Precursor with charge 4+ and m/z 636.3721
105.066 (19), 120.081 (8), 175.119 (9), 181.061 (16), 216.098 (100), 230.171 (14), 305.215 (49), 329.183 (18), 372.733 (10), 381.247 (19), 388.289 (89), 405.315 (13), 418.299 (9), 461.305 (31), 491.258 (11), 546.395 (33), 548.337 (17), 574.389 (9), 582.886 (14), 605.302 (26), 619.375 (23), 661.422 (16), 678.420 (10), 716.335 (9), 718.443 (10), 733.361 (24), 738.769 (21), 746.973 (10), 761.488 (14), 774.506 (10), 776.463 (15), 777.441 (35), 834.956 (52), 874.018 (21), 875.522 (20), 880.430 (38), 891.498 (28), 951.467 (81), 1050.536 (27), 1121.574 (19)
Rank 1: SQLK[TMTpro]IDK[TMTpro]AVAFQNSQTR (prob. 0.99)
Modified residues: a TMTpro tag on K4 and a TMTpro tag on K7; Calculated mass: 2541.4524 Da; Mass error: +2.7 ppm; Bond coverage: 13 of 16; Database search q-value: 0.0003; Source protein: Cytochrome b-c1 complex subunit 2, mitochondrial (Uqcrc2, Q9DB77); Stretches of unproven order: S1-Q2, S14-T16
Identified fragments:
immonium F 120.08
y1 175.12
b2 216.10
cleaved tag 305.22
b3 329.18
b4-17^2 372.73
b4^2 381.25
y4 491.26
int LK[TMTpro] 546.40
int DK[TMTpro] 548.34
y5 605.30
int DK[TMTpro]A 619.38
int K[TMTpro]ID 661.42
y6-17 716.34
int DK[TMTpro]AV 718.44
y6 733.36
y14^3 738.77
b8^2 746.97
b4 761.49
int LK[TMTpro]ID 774.51
y15^3 776.46
y11^2 777.44
y12^2 834.96
y7 880.43
y13^2 891.50
y8 951.47
y9 1050.54
y10 1121.57

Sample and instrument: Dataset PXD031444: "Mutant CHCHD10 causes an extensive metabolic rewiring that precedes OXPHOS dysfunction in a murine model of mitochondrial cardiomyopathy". The sample derives from Mus musculus. Heart tissue was minced, homogenized and lysed in 9 M urea, 50 mM Tris pH 8 with phosphatase and protease inhibitors. LC-MS/MS was run on an Orbitrap Fusion Lumos. Sample details: material: heart. Enzyme used for proteolysis: trypsin. Fragmentation was carried out by HCD, with Orbitrap Fusion Lumos as the instrument.